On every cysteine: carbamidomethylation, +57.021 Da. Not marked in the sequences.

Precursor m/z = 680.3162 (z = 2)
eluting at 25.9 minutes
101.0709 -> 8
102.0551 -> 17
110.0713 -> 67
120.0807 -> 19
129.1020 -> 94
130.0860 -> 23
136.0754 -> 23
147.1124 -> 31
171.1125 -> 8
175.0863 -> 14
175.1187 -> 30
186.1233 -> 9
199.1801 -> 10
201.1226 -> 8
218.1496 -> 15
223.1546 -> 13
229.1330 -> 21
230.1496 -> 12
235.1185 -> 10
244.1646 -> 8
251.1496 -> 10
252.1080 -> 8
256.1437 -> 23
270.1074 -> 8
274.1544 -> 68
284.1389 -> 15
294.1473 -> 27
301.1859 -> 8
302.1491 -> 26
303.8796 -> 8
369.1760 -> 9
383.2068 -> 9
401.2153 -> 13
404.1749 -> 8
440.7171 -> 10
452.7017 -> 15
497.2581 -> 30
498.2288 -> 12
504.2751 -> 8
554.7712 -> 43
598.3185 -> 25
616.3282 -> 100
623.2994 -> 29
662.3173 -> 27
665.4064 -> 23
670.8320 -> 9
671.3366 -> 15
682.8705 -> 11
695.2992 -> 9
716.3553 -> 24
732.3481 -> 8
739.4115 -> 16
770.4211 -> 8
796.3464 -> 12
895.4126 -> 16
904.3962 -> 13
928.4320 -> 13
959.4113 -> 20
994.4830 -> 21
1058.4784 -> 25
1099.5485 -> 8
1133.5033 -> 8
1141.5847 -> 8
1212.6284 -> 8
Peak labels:
m/z 147.1124: y1 +K
m/z 695.2992: y6
m/z 796.3464: y7 +T
m/z 959.4113: y8 +Y
m/z 1058.4784: y9 +V
m/z 302.1491: b2 +W[+15.9949]V
m/z 401.2153: b3 +V
m/z 895.4126: b7
m/z 129.1020: y1-H2O
m/z 130.0860: y1-NH3
m/z 186.1233: y2-H2O
m/z 732.3481: y7-CH4SO
m/z 994.4830: y9-CH4SO
m/z 284.1389: b2-H2O
m/z 383.2068: b3-H2O
m/z 175.0863: a1
m/z 274.1544: a2
m/z 102.0551: imm E
m/z 136.0754: imm Y
Candidate sequences:
1) W[+15.9949]VVYTTEM[+15.9949]NGK (prob. 75%)
Observed mass: 1358.618 Da

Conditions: The sample under study is from Homo sapiens. Peptides were generated by digestion with trypsin. Data were collected with HCD fragmentation on Q Exactive.